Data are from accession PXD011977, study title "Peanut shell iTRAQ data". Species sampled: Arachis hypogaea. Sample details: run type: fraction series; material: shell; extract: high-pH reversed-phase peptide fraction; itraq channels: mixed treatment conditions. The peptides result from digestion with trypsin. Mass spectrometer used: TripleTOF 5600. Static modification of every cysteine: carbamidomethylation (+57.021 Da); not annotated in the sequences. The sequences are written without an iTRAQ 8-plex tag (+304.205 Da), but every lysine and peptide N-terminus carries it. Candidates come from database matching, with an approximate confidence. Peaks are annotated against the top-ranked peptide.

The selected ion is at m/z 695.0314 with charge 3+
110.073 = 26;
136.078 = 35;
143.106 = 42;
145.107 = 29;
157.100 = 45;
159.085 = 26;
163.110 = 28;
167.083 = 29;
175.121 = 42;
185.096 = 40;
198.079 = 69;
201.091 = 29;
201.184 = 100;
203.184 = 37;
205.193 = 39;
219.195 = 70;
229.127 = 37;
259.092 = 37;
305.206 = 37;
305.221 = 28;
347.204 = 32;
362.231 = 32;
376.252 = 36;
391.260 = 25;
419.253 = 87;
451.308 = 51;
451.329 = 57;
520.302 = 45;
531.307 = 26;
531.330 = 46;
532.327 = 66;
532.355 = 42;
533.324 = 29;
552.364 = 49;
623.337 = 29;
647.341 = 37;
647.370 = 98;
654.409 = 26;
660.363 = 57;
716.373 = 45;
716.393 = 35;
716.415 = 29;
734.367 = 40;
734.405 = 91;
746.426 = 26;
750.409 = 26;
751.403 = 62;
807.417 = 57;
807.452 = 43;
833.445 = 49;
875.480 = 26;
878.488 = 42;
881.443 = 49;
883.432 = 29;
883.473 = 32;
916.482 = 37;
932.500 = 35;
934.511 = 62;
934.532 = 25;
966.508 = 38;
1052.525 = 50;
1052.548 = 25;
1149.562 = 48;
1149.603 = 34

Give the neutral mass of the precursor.
2082.072 Da, where the mass equals 3 times (m/z − 1.00728).

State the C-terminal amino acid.
The residue is arginine (R).

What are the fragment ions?
175.121: y1; 229.127: y2-NH3; 347.204: y3; 391.260: a1; 419.253: b1; 531.330: y5; 532.355: b2; 647.370: b3; 660.363: y6; 716.393: b4-H2O; 734.405: b4; 807.452: y7; 878.488: y8; 934.511: b6; 1052.548: y10; 1149.603: y11

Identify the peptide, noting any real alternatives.
1) NIDSLSPSSAFEALTAR [99%]

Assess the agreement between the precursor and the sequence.
Theory gives m/z 695.0373; the error is then -8.5 ppm.

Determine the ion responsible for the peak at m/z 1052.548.
The m/z 1052.548 peak is y10, meaning the last 10 residues (SSAFEALTAR), charge 1+.